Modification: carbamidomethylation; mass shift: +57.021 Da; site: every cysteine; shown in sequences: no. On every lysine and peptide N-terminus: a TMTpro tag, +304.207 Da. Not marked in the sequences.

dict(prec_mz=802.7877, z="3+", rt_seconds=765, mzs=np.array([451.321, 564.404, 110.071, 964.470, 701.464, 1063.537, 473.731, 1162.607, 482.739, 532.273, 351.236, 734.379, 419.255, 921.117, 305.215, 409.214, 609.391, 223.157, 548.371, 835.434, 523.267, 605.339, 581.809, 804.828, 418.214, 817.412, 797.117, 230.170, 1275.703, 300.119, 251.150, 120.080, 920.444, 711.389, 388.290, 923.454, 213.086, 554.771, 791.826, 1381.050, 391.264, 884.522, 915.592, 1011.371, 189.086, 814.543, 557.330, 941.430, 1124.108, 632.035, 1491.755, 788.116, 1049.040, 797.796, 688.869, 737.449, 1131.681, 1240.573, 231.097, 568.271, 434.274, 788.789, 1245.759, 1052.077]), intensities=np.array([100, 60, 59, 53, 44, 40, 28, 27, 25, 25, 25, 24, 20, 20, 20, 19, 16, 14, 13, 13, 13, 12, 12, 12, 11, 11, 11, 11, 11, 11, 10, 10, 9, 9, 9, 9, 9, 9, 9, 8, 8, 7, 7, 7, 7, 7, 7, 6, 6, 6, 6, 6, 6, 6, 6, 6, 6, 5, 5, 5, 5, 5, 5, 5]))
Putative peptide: NWETEVVLTDTLHLK - confident
Precursor error: -1.6 ppm
Cleavages seen: 13 of 14
Protein's organism: Homo sapiens
Peak identities:
  110.071 imm. H
  213.086 internal-ET-H2O
  223.157 internal-LH-CO
  231.097 internal-ET
  251.150 internal-LH
  305.215 cleaved tag
  351.236 y3++
  391.264 a1
  419.255 b1
  451.321 y1
  557.330 y7-H2O++
  564.404 y2
  605.339 b2
  701.464 y3
  734.379 b3
  797.117 precursor-NH3+++
  814.543 y4
  817.412 b4-H2O
  835.434 b4
  915.592 y5
  964.470 b5
  1063.537 b6
  1131.681 y7
  1162.607 b7
  1275.703 b8
  1491.755 b10

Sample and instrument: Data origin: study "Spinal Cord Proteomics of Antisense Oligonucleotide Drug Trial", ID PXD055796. Source organism: Homo sapiens. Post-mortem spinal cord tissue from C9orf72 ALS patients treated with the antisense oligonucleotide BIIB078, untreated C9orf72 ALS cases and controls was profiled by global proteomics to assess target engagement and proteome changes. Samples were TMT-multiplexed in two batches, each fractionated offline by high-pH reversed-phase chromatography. The sample: run type: fraction series; material: spinal cord tissue; extract: high-pH reversed-phase peptide fraction; fraction: 87. Digestion: trypsin. The measurements used Orbitrap Astral as the mass spectrometer and HCD for fragmentation.